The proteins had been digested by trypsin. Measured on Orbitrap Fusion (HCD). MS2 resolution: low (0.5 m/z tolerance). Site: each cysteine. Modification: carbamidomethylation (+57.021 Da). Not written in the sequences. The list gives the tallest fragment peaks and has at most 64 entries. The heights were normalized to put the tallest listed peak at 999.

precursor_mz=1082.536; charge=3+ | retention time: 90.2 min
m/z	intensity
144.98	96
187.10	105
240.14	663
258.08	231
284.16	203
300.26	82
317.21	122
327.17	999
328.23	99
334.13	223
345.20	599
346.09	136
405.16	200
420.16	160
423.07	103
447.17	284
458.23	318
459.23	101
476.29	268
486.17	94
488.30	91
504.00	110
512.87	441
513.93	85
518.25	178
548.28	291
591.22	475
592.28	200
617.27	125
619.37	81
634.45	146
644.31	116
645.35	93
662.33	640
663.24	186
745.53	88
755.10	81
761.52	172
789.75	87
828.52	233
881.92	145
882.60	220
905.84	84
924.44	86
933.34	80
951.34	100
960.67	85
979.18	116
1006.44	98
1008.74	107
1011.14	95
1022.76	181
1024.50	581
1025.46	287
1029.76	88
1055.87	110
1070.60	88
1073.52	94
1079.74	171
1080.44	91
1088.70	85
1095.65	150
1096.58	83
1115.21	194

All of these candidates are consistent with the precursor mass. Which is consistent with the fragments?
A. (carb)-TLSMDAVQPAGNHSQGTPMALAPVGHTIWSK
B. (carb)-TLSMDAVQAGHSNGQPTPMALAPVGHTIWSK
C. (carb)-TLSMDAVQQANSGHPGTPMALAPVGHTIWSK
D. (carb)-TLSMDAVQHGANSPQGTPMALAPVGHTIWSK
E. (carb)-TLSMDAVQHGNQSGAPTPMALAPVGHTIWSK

Option C, (carb)-TLSMDAVQQANSGHPGTPMALAPVGHTIWSK.

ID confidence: fairly high
Peak labels:
mz,ion
144.98,b(1)
240.14,b(2)-H2O
258.08,b(2)
317.21,a(3)
327.17,b(3)-H2O
345.20,b(3)
420.16,y(3)
458.23,b(4)-H2O
459.23,b(4)-H2O isotope
476.29,b(4)
512.87,y(9)²⁺
591.22,b(5)
592.28,b(5) isotope
634.45,y(5)
644.31,b(6)-H2O
662.33,b(6)
663.24,b(6) isotope
761.52,b(7)
828.52,y(7)
881.92,y(17)²⁺
924.44,y(27)³⁺
979.18,y(19)²⁺
1022.76,y(20)²⁺
1024.50,y(9)
1025.46,y(9) isotope
1070.60,b(10)-H2O or y(21)-H2O²⁺
1079.74,y(21)²⁺
1088.70,b(10)
1095.65,y(10)
1096.58,y(10) isotope
1115.21,y(22)²⁺